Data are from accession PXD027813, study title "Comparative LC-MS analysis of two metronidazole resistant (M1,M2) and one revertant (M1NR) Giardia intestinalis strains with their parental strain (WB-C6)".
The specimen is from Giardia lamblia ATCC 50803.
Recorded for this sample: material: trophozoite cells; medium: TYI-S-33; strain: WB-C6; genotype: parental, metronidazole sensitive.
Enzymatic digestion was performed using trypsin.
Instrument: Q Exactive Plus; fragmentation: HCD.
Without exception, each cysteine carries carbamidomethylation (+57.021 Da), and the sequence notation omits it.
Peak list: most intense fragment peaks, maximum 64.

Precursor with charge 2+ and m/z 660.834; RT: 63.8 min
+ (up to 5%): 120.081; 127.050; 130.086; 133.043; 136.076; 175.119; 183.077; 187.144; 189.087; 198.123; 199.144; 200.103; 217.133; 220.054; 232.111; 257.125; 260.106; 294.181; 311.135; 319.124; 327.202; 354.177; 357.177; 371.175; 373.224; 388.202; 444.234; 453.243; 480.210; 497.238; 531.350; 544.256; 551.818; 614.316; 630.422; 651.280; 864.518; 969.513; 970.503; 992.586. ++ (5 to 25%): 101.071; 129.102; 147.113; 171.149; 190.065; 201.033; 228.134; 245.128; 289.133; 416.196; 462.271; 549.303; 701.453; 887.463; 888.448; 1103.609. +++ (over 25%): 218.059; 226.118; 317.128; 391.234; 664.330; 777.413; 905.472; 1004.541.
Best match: GCVVQIDSAPFK
Chance of being right: 99%
Other possibilities: none in contention
Calculated mass: 1319.6544 Da
Intensity explained: 81%
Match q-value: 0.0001
Protein match: 40S ribosomal protein S8 (GL50803_005845, A8B252)
Location: 108-119
Protein's organism: Giardia intestinalis
Precursor neutral mass: 1319.653 Da
Ion assignments: 101.07 (imm(Q)); 120.08 (imm(F)); 129.10 (y1-H2O); 130.09 (y1-NH3); 133.04 (imm(C(cam))); 147.11 (y1); 171.15 (internal VV-CO); 190.07 (a2); 199.14 (internal VV); 217.13 (internal PF-CO); 218.06 (b2); 228.13 (internal VQ); 232.11 (internal CV-CO); 245.13 (internal PF); 260.11 (internal CV); 289.13 (a3); 294.18 (y2); 317.13 (b3); 327.20 (internal VVQ); 357.18 (internal QID); 373.22 (y3-H2O); 388.20 (a4); 391.23 (y3); 416.20 (b4); 444.23 (y8-H2O++); 453.24 (y8++); 462.27 (y4); 544.26 (b5); 549.30 (y5); 664.33 (y6); 777.41 (y7); 887.46 (y8-H2O); 888.45 (y8-NH3); 905.47 (y8); 1004.54 (y9); 1103.61 (y10)